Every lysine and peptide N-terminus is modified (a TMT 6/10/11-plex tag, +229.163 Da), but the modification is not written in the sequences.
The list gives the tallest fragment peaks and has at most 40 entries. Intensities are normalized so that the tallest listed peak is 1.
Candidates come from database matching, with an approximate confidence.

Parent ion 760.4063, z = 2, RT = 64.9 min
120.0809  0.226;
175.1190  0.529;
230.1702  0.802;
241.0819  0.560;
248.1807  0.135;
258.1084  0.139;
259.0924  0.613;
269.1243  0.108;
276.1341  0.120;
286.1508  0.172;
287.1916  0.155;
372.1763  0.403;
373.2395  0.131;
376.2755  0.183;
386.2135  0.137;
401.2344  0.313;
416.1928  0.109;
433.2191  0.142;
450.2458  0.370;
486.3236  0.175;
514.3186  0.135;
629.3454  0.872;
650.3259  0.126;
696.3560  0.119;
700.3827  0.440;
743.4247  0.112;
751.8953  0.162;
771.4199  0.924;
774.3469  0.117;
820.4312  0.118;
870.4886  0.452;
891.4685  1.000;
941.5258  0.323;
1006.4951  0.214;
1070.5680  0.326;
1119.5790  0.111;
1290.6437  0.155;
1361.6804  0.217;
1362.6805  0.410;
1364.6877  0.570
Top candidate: GNLDAAVAEFQR
Probability correct: 0.99
Modifications: only the fixed ones
Calculated mass: 1518.7993 Da
Mass error: -0.9 ppm
Intensity explained: 69%
Residues whose order the peaks leave open: F10-Q11
Peak assignments:
- 175.12: y1
- 450.25: y3
- 650.33: y5
- 820.43: y7
- 891.47: y8
- 1006.50: y9
- 1119.58: y10
- 287.19: b1
- 401.23: b2
- 514.32: b3
- 629.35: b4
- 700.38: b5
- 771.42: b6
- 870.49: b7
- 941.53: b8
- 1070.57: b9
- 286.15: y2-NH3
- 433.22: y3-NH3
- 373.24: a2
- 486.32: a3
- 743.42: a6
- 751.90: precursor-NH3^2
- 258.11: internal DAA
- 276.13: internal FQ
- 120.08: Imm-F
- 230.17: tag ion

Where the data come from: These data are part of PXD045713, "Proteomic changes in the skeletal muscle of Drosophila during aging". The analysed material came from Drosophila melanogaster. Conditions of this sample: run type: fraction series; strain: w1118; material: thorax (skeletal muscle), male; mixed conditions: age 1 week and 8 weeks; fraction: 13. Proteolytic enzyme: trypsin. MS instrument: Orbitrap Fusion | fragmentation: HCD.